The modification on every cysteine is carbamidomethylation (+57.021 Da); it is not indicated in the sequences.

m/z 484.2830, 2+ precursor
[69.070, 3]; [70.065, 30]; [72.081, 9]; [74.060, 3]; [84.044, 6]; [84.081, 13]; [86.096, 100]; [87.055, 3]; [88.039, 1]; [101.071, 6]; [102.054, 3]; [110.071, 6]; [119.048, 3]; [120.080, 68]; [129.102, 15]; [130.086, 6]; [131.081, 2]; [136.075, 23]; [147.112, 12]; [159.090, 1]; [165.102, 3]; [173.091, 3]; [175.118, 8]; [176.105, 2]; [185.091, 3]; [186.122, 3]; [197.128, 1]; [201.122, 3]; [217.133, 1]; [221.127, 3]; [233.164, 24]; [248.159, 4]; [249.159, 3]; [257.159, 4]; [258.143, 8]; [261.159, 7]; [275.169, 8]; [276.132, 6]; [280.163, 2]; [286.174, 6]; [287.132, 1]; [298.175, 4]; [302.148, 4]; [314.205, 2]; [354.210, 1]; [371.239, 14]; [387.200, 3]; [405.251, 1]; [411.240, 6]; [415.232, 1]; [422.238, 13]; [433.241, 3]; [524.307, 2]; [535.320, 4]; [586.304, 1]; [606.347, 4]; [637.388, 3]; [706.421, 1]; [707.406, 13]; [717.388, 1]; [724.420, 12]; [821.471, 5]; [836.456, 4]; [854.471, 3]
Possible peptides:
1) IFTAIFQK: 99%
Mods: none
Elemental formula: C48H74N10O11
Monoisotopic mass: 966.5539 Da
Precursor error: -2.5 ppm
Explained intensity: 65%
Cleavages seen: 6 of 7
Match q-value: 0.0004
Source protein: Inverted formin-2 (MEDL_12791, A0A8S3QS70)
Residues: 288-295
Taxon: Mytilus edulis
Precursor neutral mass: 966.551 Da
Stretches of unproven order: T3-A4
Labelled peaks: imm. T = 74.060, imm. Q-NH3 = 84.044, imm. K-NH3 = 84.081, imm. L/I = 86.096, imm. Q = 101.071, imm. F = 120.080, y1-H2O = 129.102, y1-NH3 = 130.086, y1 = 147.112, TA internal = 173.091, a2 = 233.164, y2-H2O = 257.159, y2-NH3 = 258.143, b2 = 261.159, y2 = 275.169, FQ internal = 276.132, TAI internal = 286.174, y6^2 = 354.210, b4-H2O = 415.232, y3 = 422.238, b4 = 433.241, y4 = 535.320, y6 = 707.406, y7-H2O = 836.456, y7 = 854.471

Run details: The sample analysed here came from Mytilus edulis. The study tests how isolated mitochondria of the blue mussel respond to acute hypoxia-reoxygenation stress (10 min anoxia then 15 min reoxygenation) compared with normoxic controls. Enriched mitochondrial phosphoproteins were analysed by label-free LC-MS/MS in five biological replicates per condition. Sample conditions: material: digestive gland mitochondria; extract: phosphoprotein enrichment; treatment: normoxic control. Digestion protease: trypsin. The spectra were recorded on Q Exactive.